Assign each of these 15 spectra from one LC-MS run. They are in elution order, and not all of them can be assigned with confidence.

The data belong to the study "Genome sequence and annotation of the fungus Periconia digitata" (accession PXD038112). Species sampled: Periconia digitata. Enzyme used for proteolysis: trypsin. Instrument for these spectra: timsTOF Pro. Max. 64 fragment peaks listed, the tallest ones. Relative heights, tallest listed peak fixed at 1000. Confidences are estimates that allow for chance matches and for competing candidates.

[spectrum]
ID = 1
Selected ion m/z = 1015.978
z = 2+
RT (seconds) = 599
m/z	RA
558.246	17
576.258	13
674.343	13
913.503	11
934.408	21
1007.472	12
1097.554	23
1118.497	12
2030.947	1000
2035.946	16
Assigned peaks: y7 674.343 | y12 1097.554 | b6 576.258 | b10 934.408 | b12 +PS 1118.497 | b6-H2O 558.246 | p-NH3 2+ 1007.472 | p 2030.947
Top candidate: ASTTSQPSSSPSPAAGGNTPTK (prob. 0.60) or none of these (prob. 0.40)

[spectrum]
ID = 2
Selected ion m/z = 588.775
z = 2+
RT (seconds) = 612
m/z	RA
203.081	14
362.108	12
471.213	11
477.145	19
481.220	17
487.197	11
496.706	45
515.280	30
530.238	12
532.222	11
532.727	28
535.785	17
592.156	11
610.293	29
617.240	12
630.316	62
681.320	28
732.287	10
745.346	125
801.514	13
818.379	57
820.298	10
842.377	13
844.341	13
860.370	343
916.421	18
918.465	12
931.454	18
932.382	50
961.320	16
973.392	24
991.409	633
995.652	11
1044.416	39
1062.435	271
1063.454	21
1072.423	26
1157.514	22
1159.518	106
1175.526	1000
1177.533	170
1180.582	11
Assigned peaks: y5 630.316 | y6 +D 745.346 | y7 +D 860.370 | y8 +M 991.409 | y9 +A 1062.435 | b8 932.382 | y8-H2O 973.392 | y8-H2O 2+ 487.197 | p 1175.526
Top candidate: LAMDDDDRPK selected as M+1 (prob. 0.99)

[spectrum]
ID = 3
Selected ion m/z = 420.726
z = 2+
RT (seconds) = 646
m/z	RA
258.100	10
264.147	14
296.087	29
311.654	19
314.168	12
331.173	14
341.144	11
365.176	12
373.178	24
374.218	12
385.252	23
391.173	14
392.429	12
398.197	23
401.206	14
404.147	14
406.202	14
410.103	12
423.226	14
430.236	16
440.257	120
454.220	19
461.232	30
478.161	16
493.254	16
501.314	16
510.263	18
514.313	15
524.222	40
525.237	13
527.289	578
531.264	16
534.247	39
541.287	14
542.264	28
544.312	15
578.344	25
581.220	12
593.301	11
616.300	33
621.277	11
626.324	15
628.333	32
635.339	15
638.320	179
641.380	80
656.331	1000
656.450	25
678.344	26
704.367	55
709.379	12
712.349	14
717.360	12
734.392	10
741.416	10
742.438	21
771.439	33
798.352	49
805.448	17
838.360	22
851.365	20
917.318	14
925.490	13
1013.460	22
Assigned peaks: y4 440.257 | y5 +S 527.289 | y5 2+ 264.147 | y6 +E 656.331 | b3 +ALE 314.168 | y5-NH3 510.263 | y6-H2O 638.320
Top candidate: ALESPARP (prob. 0.50) or none of these (prob. 0.50)

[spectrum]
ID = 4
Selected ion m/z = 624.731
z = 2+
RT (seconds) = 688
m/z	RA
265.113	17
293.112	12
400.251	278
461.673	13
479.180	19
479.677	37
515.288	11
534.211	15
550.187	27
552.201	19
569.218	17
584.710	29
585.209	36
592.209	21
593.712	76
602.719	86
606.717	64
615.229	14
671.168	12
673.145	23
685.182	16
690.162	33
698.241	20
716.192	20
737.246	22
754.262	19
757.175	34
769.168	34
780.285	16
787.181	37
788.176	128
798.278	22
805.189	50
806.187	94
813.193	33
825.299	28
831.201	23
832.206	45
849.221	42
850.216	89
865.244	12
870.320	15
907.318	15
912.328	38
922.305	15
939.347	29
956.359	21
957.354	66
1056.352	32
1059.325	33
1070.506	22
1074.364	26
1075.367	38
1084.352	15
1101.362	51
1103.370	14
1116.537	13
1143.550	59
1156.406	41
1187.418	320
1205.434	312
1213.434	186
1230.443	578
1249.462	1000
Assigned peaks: y4 400.251 | y5 +D 515.288 | y7 +TE[Cation:Fe] 798.278 | y9 +SA 956.359 | b2 +EY 293.112 | b7 849.221 | y7-H2O 780.285 | b5-H2O 534.211 | b7-H2O 831.201 | b10-H2O 1084.352 | a2 265.113
Top candidate: EYSATEDPGVK with an iron(III) ion in place of three protons (+52.911 Da) (unlocalised) (prob. 0.40) or none of these (prob. 0.60)

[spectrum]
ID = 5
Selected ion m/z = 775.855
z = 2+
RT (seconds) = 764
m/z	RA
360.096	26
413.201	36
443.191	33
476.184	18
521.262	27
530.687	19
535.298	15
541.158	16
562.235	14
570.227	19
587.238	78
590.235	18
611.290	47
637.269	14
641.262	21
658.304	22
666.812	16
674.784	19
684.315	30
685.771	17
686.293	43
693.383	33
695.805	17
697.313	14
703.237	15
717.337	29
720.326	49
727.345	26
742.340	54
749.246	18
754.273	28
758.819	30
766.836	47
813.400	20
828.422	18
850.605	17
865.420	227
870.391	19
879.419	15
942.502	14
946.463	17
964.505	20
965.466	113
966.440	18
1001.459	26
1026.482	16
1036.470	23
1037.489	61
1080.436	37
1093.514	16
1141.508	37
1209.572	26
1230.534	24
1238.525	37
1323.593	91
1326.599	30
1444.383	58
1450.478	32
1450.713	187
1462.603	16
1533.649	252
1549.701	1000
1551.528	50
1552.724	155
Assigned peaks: y5 521.262 | y9 965.466 | y10 +A 1036.470 | b4 443.191 | p-NH3 2+ 766.836 | p 1549.701
Top candidate: VNNDAASEDLSASTR selected as M+1 (prob. 0.55) or none of these (prob. 0.45)

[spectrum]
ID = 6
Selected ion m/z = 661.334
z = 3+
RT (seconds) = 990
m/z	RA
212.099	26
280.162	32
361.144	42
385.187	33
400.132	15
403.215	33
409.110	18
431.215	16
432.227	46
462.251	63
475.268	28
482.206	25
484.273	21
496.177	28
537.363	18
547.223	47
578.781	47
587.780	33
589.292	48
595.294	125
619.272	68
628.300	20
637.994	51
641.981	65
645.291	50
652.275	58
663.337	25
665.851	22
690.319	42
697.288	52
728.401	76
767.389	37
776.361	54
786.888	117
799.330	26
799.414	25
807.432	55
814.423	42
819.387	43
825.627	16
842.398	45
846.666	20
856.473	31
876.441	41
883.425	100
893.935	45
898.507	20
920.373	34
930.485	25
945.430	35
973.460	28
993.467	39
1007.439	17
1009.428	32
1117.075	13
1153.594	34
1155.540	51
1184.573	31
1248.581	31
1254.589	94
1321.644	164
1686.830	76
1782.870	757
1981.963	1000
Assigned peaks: y4 462.251 | y7 +EHN 842.398 | y11 1155.540 | y12 +V 1254.589 | y17 1782.870 | b7 728.401 | b9 +VA 898.507 | y17-NH3 2+ 883.425 | b3-NH3 280.162 | internal-EHND 496.177
Top candidate: AKPNFAVVANGAEHNDLSK (prob. 0.55) or none of these (prob. 0.45)

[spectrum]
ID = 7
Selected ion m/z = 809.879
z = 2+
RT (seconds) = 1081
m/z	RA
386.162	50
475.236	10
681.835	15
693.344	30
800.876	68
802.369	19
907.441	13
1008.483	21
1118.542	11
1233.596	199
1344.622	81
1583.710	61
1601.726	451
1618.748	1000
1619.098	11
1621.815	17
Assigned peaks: y3 +HYR 475.236 | y5 +FA 693.344 | y7 +VD 907.441 | y8 +T 1008.483 | y10 +PQ 1233.596 | b3 +QEQ 386.162 | y9-H2O 1118.542 | y11-NH3 1344.622 | p-H2O 2+ 800.876 | p 1618.748
Top candidate: QEQPQTVDFAHYR (prob. 0.90)

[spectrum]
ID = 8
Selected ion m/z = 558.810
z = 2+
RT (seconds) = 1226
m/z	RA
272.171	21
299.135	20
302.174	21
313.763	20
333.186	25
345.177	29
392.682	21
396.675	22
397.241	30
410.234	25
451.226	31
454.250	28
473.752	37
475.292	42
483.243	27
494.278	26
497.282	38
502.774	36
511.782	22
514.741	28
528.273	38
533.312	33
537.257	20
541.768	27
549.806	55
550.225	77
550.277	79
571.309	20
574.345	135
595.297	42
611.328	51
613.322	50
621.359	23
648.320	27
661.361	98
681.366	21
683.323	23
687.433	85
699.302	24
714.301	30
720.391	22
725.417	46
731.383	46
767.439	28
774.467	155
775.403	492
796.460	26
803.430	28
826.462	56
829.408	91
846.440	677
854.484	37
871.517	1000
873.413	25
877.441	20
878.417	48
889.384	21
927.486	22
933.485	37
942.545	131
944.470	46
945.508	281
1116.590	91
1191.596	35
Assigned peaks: y4 475.292 | y5 +V 574.345 | y6 +L 687.433 | y7 +S 774.467 | y8 +P 871.517 | y9 +A 942.545 | y8-NH3 854.484 | p-H2O 2+ 549.806 | internal-PSLV 397.241
Top candidate: SSAPSLVSQIK (prob. 0.99)

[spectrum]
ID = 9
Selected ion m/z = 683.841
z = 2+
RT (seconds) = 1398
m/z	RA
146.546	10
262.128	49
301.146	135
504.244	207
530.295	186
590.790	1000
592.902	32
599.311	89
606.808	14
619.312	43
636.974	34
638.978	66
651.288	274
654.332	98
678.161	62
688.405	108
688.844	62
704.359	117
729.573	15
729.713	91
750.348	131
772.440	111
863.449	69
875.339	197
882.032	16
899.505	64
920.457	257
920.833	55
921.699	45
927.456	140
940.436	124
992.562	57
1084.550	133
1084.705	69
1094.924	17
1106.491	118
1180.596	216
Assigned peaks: y7 651.288 | y8 +V 750.348 | y9 +L 863.449 | y10 +G 920.457 | y12 +PY 1180.596 | y12 2+ 590.790 | b5 504.244 | y3-H2O 301.146 | b6-H2O 599.311 | internal-PYGLV 530.295
Top candidate: VSPYGLVSASSDGK (prob. 0.90)

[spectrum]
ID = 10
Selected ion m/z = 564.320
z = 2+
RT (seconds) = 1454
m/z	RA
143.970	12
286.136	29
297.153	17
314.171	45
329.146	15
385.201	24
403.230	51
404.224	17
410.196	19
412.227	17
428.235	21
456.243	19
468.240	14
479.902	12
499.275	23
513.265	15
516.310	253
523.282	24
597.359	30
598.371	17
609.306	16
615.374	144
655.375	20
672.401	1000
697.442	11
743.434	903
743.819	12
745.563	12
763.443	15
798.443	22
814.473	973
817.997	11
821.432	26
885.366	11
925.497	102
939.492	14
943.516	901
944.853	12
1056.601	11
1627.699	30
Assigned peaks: y3 +VER 403.230 | y4 +I 516.310 | y5 +V 615.374 | y6 +G 672.401 | y7 +A 743.434 | y8 +A 814.473 | y9 +E 943.516 | y10 +L 1056.601 | b3 +ALE 314.171 | b4 +A 385.201 | b5 +A 456.243 | b6 +G 513.265 | y6-NH3 655.375 | y9-H2O 925.497 | internal-EAAG 329.146
Top candidate: ALEAAGVIVER (prob. 0.99)

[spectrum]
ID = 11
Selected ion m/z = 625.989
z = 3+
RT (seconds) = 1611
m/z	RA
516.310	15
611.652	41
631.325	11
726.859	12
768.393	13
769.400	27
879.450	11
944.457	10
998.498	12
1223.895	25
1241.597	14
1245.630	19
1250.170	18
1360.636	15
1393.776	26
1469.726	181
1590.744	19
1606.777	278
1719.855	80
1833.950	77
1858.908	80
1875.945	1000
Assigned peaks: y4 516.310 | y5 +D 631.325 | y6 +H 768.393 | y14 1469.726 | y15 +H 1606.777 | y16 +I 1719.855 | b9 879.450 | b12 +TQH 1245.630 | b13 +D 1360.636 | y14-NH3 2+ 726.859 | p 1875.945
Top candidate: [Carbamyl]-LIHGGLSGTTQHDLVER (prob. 0.35) or none of these (prob. 0.65)

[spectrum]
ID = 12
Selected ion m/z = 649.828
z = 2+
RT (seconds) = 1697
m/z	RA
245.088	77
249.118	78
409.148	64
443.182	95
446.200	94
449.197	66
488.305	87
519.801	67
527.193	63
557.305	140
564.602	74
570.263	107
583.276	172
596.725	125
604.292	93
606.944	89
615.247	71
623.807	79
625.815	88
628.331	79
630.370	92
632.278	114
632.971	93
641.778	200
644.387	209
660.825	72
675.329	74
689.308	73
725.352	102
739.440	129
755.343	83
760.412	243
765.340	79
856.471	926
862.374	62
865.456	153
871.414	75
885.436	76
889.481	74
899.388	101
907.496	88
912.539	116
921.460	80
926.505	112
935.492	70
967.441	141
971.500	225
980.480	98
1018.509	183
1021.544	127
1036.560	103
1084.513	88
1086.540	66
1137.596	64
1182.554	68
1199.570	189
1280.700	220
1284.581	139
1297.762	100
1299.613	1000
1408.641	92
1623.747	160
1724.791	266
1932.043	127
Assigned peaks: y4 488.305 | y6 +VG 644.387 | y8 +PD 856.471 | y9 +D 971.500 | y11 +NN 1199.570 | b4 443.182 | y11-NH3 1182.554
Top candidate: VNNDPDVGDLLK (prob. 0.85) or none of these (prob. 0.15)

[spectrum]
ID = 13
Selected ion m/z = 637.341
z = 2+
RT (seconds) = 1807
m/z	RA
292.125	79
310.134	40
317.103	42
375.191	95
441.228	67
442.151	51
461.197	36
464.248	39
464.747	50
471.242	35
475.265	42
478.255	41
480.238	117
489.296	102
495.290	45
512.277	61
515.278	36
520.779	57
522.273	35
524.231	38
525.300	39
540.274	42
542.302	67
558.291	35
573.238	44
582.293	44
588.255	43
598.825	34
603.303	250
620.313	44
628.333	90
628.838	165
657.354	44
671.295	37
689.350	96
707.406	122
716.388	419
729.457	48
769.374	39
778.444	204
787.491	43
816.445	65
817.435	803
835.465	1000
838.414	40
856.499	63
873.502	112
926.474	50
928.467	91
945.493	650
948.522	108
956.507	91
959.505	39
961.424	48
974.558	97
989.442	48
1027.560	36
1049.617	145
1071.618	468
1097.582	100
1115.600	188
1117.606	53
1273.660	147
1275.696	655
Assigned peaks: y3 +AER 375.191 | y5 +LD 603.303 | y6 +L 716.388 | y7 +T 817.435 | y8 +Q 945.493 | y10 +GI 1115.600 | y8-NH3 928.467 | y8-H2O 2+ 464.248 | y10-H2O 1097.582 | b6-H2O 540.274 | p-H2O 2+ 628.333 | p 1273.660
Top candidate: SAGIQTLLDAER (prob. 0.90)

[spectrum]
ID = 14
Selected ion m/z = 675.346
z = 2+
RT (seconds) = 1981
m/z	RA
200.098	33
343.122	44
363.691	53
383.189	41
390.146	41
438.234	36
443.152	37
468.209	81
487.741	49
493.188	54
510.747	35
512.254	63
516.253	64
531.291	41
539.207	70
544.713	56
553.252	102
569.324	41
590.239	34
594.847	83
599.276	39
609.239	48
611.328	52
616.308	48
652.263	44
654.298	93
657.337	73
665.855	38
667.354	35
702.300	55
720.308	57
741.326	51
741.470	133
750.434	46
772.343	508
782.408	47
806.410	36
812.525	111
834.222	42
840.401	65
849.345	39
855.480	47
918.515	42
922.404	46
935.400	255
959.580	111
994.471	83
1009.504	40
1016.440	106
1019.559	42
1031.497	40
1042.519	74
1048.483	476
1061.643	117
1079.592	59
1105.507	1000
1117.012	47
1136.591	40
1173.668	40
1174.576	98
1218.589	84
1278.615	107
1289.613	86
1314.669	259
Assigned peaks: b7 772.343 | b8 +Y 935.400 | b8 2+ 468.209 | b9 +I 1048.483 | b10 +G 1105.507 | b10 2+ 553.252 | b11 +L 1218.589
Top candidate: KQEAEADYIGLL (prob. 0.40) or none of these (prob. 0.60)

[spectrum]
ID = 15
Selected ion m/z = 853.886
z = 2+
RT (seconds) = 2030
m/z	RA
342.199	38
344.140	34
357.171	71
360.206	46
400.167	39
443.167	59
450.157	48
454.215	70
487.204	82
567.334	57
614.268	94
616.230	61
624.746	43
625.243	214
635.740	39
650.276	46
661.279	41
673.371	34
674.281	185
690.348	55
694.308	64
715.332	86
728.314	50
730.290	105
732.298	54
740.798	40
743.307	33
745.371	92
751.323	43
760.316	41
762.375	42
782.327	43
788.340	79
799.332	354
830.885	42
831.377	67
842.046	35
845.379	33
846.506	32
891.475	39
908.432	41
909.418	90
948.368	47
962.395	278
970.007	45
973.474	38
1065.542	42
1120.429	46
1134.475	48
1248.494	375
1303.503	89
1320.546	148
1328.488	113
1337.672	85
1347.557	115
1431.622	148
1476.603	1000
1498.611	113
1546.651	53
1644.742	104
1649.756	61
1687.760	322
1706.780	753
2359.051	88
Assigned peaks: y3 +EVL 360.206 | y7 745.371 | y8 +Y 908.432 | b4 357.171 | b6 +PC[Carbamidomethyl] 614.268 | b7 +N 728.314 | b8 +A 799.332 | b9 +Y 962.395 | b12 +GND 1248.494 | b13 +V 1347.557 | b14 +E 1476.603 | y3-H2O 342.199 | b8-NH3 782.327 | p-NH3 2+ 845.379 | internal-PC[Carbamidomethyl]NA 443.167 | internal-YGND 450.157
Top candidate: LAGDPC[Carbamidomethyl]NAYGNDVEVL (prob. 0.99)